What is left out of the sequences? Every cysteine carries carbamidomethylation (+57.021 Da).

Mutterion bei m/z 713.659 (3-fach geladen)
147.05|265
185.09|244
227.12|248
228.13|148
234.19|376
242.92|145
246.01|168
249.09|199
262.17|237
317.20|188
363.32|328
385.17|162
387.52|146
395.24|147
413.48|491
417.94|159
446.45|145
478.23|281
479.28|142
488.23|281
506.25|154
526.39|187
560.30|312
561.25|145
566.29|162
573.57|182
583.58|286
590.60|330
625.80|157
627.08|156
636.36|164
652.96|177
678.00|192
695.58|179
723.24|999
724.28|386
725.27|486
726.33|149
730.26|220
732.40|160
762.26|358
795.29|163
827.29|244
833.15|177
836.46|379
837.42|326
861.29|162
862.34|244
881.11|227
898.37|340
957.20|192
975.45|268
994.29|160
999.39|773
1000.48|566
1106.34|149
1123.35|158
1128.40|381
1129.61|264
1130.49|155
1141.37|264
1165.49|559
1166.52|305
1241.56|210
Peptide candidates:
1) NFTDSM[Oxidation]DALEYLYDQAVK [almost certain]
Mods: oxidation on M6
Calculated mass: 2137.9514 Da
Protein: UspA domain-containing protein (HMPREF0389_00492, D6GSD4)
Order not shown by the fragments: N1-F2, S5-D7, D14-Q15
Fragment annotation: 723.24 y6; 999.39 y8; 1000.48 y8 13C; 724.28 y6 13C; 1128.40 y9; 836.46 y7; 234.19 a2; 898.37 b8; 363.32 b3; 560.30 y5; 478.23 b4; 147.05 y1; 827.29 b7; 262.17 b2; 1241.56 y10; 317.20 y3; 246.01 y2; 506.25 b9(2+); 561.25 y5 13C

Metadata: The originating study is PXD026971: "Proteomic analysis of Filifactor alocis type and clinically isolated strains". Biological source: Filifactor alocis. The sample: material: cells; medium: fastidious anaerobe agar; time: 3 days; extract: tryptic digest (PreOmics iST). The peptides come from proteins digested with trypsin. Setup: Orbitrap Fusion, HCD. Expect fragment mass errors of up to 0.5 m/z.